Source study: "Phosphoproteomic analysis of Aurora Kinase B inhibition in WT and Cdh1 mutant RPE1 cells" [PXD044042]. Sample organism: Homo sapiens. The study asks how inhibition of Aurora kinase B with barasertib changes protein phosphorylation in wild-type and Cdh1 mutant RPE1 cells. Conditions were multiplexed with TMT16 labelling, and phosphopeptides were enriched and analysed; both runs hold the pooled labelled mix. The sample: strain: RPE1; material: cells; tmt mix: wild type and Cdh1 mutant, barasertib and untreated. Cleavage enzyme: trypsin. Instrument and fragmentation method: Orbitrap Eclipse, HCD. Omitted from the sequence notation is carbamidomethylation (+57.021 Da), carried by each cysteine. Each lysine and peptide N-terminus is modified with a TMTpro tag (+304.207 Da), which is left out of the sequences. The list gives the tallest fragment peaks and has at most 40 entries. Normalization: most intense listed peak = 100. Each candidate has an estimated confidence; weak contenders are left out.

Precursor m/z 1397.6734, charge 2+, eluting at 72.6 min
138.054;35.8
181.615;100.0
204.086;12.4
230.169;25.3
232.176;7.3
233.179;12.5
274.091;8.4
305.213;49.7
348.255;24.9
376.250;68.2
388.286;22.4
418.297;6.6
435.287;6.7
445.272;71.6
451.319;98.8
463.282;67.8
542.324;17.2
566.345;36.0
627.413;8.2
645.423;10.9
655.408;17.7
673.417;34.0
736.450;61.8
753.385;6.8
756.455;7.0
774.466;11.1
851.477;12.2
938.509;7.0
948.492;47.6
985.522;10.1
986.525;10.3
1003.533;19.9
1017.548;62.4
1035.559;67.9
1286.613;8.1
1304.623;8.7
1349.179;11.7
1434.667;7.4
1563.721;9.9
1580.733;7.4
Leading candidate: ASPITNDGEDEFVPS[+79.9663]DGLDK
Confidence: more likely than not
Alternative assignments: AS[+79.9663]PITNDGEDEFVPSDGLDK, less likely
These differ only in where the modification sits.
Species: Homo sapiens
Explained peaks (first sequence): 305.213 [tag ion] | 348.255 [a1] | 376.250 [b1] | 435.287 [a2] | 445.272 [b2-18] | 451.319 [y1] | 463.282 [b2] | 542.324 [b3-18] | 566.345 [y2] | 645.423 [a4] | 655.408 [b4-18] | 673.417 [b4] | 736.450 [y4] | 756.455 [b5-18] | 774.466 [b5] | 851.477 [y5] | 985.522 [b7-18] | 986.525 [b7-18 M+1] | 1003.533 [b7] | 1017.548 [y7-98] | 1286.613 [b10-18] | 1304.623 [b10] | 1580.733 [b12]